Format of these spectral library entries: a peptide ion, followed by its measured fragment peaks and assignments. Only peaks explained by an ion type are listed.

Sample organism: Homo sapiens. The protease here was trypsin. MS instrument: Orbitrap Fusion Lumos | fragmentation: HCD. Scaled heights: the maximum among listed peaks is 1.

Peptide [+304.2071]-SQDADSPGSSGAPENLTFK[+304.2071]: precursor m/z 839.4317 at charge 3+
```text
155.081 (0.05) <int PG>
199.107 (0.10) <int PE-CO>
224.103 (0.07) <int SPG-H2O>
227.102 (0.18) <int PE>
242.113 (0.10) <int SPG>
305.214 (0.07) <whole tag>
313.151 (0.04) <int SGAP>
341.145 (0.35) <int PEN>
392.247 (0.09) <b1>
451.320 (0.50) <y1>
454.229 (0.15) <int PENL>
457.204 (0.07) <int PGSSGA>
520.305 (0.08) <b2>
567.828 (0.05) <y7-H2O 2+>
568.321 (0.06) <y7-NH3 2+>
576.833 (0.17) <y7 2+>
598.389 (0.66) <y2>
635.332 (0.24) <b3>
699.436 (0.82) <y3>
706.369 (0.19) <b4>
804.930 (0.04) <y13 2+>
812.521 (0.22) <y4>
821.396 (0.69) <b5>
880.433 (0.09) <a6>
890.417 (0.24) <b6-H2O>
908.428 (1.00) <b6>
926.563 (0.18) <y5>
1055.605 (0.07) <y6>
1062.502 (0.11) <b8>
1131.523 (0.04) <b9-H2O>
1134.648 (0.05) <y7-H2O>
1135.636 (0.07) <y7-NH3>
1149.534 (0.10) <b9>
1152.658 (0.66) <y7>
1218.556 (0.05) <b10-H2O>
1236.566 (0.06) <b10>
1275.578 (0.06) <b11-H2O>
1293.588 (0.17) <b11>
1336.629 (0.15) <a12>
1346.615 (0.07) <b12-H2O>
1364.624 (0.48) <b12>
```
Probability: 99%

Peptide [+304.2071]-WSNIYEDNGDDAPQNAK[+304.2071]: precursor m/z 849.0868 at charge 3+
```text
136.076 (0.21) <Imm-Y>
198.124 (0.08) <int PQ-CO>
226.118 (0.33) <int PQ>
293.113 (0.06) <int YE>
305.215 (0.09) <whole tag>
340.162 (0.15) <int PQN>
382.733 (0.05) <y4 2+>
402.126 (0.06) <int DNGD>
408.140 (0.05) <int YED>
411.199 (0.10) <int APQN>
422.746 (0.29) <y5-NH3 2+>
431.260 (0.68) <y5 2+>
451.321 (0.59) <y1>
463.299 (0.06) <a1>
491.294 (0.23) <b1>
522.358 (0.42) <y2>
578.326 (0.12) <b2>
619.374 (0.07) <y3-NH3>
636.401 (0.75) <y3>
674.358 (0.04) <b3-H2O>
692.370 (0.64) <b3>
747.433 (0.16) <y4-NH3>
764.459 (0.14) <y4>
777.458 (0.21) <a4>
805.453 (0.96) <b4>
844.485 (0.10) <y5-NH3>
861.511 (1.00) <y5>
932.548 (0.07) <y6>
940.522 (0.07) <a5>
968.516 (0.47) <b5>
1047.575 (0.04) <y7>
1069.564 (0.05) <a6>
1097.558 (0.36) <b6>
1212.585 (0.23) <b7>
1326.628 (0.09) <b8>
1498.677 (0.06) <b10>
1595.689 (0.05) <b11-H2O>
1596.679 (0.09) <b11-NH3>
1613.702 (0.27) <b11>
1656.743 (0.04) <a12>
1667.718 (0.06) <b12-NH3>
1684.739 (0.20) <b12>
```
Probability: 99%

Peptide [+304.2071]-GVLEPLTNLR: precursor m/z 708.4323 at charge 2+
```text
175.119 (0.32) <y1>
271.177 (0.06) <y2-NH3>
288.203 (0.06) <y2>
294.181 (0.06) <int PLT-H2O>
305.215 (0.19) <whole tag>
312.192 (0.07) <int PLT>
362.236 (0.16) <b1>
385.219 (0.08) <y3-NH3>
433.310 (0.09) <a2>
461.305 (0.24) <b2>
503.294 (0.06) <y4>
539.319 (0.06) <int PLTNL>
574.389 (0.24) <b3>
675.435 (0.08) <a4>
696.404 (0.14) <y6-NH3>
699.426 (0.07) <prec-H2O 2+>
703.432 (0.90) <b4>
713.430 (1.00) <y6>
842.474 (0.13) <y7>
913.568 (0.13) <b6>
955.556 (0.20) <y8>
1014.616 (0.06) <b7>
1054.625 (0.11) <y9>
1128.657 (0.10) <b8>
```
Probability: 99%